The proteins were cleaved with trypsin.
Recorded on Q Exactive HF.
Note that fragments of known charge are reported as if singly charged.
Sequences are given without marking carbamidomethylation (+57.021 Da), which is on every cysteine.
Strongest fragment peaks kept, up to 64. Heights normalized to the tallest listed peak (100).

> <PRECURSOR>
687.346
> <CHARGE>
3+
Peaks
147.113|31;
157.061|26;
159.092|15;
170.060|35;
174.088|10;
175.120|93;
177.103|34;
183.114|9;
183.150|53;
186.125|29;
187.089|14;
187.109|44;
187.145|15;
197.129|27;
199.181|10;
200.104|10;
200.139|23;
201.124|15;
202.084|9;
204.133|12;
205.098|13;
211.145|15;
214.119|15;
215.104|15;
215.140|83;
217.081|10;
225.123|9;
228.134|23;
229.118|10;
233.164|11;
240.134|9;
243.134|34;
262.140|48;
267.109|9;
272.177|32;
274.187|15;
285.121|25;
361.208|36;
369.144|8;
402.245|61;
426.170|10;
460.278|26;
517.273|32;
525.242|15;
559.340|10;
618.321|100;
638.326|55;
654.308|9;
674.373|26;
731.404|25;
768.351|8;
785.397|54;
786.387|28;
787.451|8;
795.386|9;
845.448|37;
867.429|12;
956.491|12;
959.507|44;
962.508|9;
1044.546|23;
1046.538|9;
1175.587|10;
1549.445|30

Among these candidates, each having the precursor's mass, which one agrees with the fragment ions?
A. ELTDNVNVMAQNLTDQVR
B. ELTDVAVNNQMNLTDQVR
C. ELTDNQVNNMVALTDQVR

Candidate A. The counts of b and y ions that match are 10 for A, 8 for B and 7 for C.

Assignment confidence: 0.90
Peak identities:
  175.120 y1
  215.140 a2
  225.123 b2-H2O
  243.134 b2
  274.187 y2
  402.245 y3
  517.273 y4
  618.321 y5
  654.308 b6-H2O
  731.404 y6
  768.351 b7-H2O
  845.448 y7
  867.429 b8-H2O
  956.491 y8-NH3
  1044.546 y9
  1175.587 y10